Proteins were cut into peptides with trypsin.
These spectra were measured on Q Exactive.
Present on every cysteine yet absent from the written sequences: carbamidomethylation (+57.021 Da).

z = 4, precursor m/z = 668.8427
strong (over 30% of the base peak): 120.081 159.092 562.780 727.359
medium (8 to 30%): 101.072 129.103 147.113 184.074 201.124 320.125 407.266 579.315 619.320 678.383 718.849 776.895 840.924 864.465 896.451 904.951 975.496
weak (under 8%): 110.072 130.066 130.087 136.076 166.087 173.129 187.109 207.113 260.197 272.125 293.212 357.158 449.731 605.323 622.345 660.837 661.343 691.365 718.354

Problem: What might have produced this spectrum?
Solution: RPPRDEFPEITDVQQWVGDFLK
Estimated probability: 0.99

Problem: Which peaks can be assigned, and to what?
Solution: imm(Q) 101.072 | imm(F) 120.081 | y(1)-H2O 129.103 | y(1)-NH3 130.087 | y(1) 147.113 | imm(W) 159.092 | y(2) 260.197 | internal VGD 272.125 | internal GDF 320.125 | y(3) 407.266 | b(7)^2+ 449.731 | b(9)^2+ 562.780 | y(5) 579.315 | b(5)-NH3 605.323 | b(10)^2+ 619.320 | b(5) 622.345 | b(11)-H2O^2+ 660.837 | b(11)-H2O^2+ M+1 661.343 | y(6) 678.383 | b(12)-NH3^2+ 718.849 | b(12)^2+ 727.359 | b(13)^2+ 776.895 | b(14)^2+ 840.924 | y(7) 864.465 | b(15)^2+ 904.951 | y(8)-NH3 975.496

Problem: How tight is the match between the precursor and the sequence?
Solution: m/z (calc) = 668.8421; error = +0.8 ppm.